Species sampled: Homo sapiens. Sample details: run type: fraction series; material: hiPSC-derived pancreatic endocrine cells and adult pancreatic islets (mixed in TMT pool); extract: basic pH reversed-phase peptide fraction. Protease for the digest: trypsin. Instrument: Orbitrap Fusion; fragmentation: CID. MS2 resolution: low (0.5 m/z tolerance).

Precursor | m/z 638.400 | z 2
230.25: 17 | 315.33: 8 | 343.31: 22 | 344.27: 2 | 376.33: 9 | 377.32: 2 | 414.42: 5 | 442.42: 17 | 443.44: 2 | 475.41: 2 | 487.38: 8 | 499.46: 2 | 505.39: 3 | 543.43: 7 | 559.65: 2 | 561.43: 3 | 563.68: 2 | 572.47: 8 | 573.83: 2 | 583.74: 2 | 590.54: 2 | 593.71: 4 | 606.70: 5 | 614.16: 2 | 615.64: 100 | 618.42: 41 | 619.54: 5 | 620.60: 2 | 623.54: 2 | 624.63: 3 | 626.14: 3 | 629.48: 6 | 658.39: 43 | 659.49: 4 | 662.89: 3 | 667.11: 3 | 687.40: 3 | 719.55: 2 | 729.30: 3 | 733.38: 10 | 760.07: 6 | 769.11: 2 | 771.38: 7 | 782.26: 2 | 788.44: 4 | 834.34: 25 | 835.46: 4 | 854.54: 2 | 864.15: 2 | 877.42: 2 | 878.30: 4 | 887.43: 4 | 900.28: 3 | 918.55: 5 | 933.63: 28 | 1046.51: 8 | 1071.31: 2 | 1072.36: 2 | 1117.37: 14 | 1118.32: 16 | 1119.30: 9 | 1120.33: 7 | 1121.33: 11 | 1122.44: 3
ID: [+229.1629]-LSLDLEK[+229.1629]
Assignment confidence: tentative, 60%
Measured neutral mass: 1274.785 Da
Peak assignments:
- 376.33: y_1
- 505.39: y_2
- 618.42: y_3
- 733.38: y_4
- 933.63: y_6
- 343.31: b_1
- 543.43: b_3
- 658.39: b_4
- 771.38: b_5
- 487.38: y_2-H2O
- 315.33: a_1
- 629.48: precursor-H2O++
- 377.32: y_1 M+1
- 619.54: y_3 M+1
- 659.49: b_4 M+1